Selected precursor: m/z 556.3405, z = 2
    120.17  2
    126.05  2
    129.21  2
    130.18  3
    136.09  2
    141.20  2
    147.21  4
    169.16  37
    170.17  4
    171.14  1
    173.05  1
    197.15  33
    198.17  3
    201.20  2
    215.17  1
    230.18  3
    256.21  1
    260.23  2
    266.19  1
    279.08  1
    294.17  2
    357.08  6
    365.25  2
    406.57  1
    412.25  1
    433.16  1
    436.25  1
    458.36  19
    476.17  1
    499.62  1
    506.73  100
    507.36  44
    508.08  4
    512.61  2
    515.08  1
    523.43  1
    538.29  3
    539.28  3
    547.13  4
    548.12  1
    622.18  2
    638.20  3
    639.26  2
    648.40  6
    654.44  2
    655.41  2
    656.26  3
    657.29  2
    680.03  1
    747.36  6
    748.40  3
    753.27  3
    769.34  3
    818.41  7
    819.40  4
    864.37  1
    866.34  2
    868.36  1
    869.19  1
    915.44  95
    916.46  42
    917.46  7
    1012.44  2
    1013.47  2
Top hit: VPPAVTSTVLK
How sure: 99%
Could also be: none
Mods: none
Elemental formula: C51H90N12O15
Bonds covered: 7 of 10
Neutral mass: 1110.666 Da
Stretches of unproven order: T6-T8, V9-L10
Ion assignments: y10(2+) (506.73) | y9 (915.44) | y9 iso1 (916.46) | a2 (169.16) | b2 (197.15) | y9(2+) (458.36) | y8 (818.41) | y7 (747.36) | y6 (648.40) | y8 iso1 (819.40) | y1 (147.21) | y7 iso1 (748.40) | b8 (753.27) | y10 (1012.44) | y10 iso1 (1013.47)

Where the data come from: The sample analysed here came from Sus scrofa domesticus. Sample details: material: articular cartilage explant; medium: SILAC DMEM with 10% dialyzed FBS, heavy arginine and lysine. Digest: trypsin. Instrument: Orbitrap Fusion Lumos, HCD. Fragment tolerance: 0.5 m/z.